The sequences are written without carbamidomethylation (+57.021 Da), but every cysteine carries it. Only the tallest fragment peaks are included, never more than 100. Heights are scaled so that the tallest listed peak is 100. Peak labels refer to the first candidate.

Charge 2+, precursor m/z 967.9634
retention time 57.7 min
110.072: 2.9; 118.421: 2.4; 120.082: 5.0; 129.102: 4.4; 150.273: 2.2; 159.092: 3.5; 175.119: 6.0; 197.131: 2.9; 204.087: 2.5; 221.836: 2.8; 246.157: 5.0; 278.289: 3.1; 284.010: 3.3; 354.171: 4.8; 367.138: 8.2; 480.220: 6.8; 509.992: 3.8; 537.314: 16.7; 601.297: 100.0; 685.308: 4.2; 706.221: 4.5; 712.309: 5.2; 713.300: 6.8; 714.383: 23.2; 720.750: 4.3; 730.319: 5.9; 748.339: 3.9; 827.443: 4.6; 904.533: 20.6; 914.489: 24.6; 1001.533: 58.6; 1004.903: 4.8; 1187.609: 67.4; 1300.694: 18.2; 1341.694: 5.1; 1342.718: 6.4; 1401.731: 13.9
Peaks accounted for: 175.119 = y1; 246.157 = y2; 601.297 = y5; 714.383 = y6; 914.489 = y8; 1001.533 = y9; 1187.609 = y10; 1300.694 = y11; 1401.731 = y12; 748.339 = b8; 730.319 = b8-H2O; 159.092 = Imm-W
Suggested sequence: SGMNGSTLWSSLLPEEAR
Chance of being right: 90%
PTMs: none
Calculated mass: 1933.9204 Da
Bonds covered: 9 of 17
From protein: Protein FAM234B (FAM234B, A2RU67)
Residues: 190-207
Taxon: Homo sapiens
Measured neutral mass: 1933.912 Da
Order not shown by the fragments: S1-S6, S11-L12, P14-E16

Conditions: Sample origin: Homo sapiens. Fragmentation used: HCD.